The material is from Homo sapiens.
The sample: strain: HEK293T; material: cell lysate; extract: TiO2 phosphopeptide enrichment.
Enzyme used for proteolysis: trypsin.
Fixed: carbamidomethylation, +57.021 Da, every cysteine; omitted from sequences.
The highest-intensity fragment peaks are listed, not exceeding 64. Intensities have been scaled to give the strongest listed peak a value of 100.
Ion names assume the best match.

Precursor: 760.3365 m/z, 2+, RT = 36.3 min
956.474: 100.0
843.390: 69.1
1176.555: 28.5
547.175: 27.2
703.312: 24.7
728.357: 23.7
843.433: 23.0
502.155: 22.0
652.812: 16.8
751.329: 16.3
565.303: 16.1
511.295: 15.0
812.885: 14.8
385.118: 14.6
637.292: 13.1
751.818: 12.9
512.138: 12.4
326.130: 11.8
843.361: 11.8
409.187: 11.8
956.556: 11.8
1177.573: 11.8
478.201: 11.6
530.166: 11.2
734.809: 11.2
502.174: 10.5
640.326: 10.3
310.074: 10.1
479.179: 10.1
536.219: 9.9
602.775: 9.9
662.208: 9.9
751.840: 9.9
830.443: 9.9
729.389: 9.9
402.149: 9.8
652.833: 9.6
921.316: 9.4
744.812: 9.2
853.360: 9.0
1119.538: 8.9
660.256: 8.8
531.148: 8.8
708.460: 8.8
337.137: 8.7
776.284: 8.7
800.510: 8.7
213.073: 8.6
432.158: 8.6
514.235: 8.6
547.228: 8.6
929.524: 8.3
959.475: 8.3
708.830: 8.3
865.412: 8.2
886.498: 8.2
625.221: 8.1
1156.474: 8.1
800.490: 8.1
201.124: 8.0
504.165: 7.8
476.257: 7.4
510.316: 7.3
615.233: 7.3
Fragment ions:
| m/z | ion |
|---|---|
| 565.303 | y5 |
| 728.357 | y6 |
| 843.390 | y7 |
| 956.474 | y8 |
| 1119.538 | y9 |
| 1176.555 | y10 |
| 703.312 | y12++ |
| 201.124 | y2-NH3 |
| 476.257 | y4-H2O |
| 637.292 | y11-H2O++ |
| 547.175 | b5-NH3 |
| 660.256 | b6-NH3 |
| 751.329 | prec-H2O++ |
| 751.818 | prec-NH3++ |
| 479.179 | int DYAE |
Call: NNDGYIDYAEFAK (prob. 99%)
Mods: none
Theoretical neutral mass: 1518.6627 Da
Precursor error: -2.8 ppm
Intensity explained: 42%
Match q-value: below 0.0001
Neutral mass: 1518.658 Da
Residues whose order the peaks leave open: N2-D3, A9-K13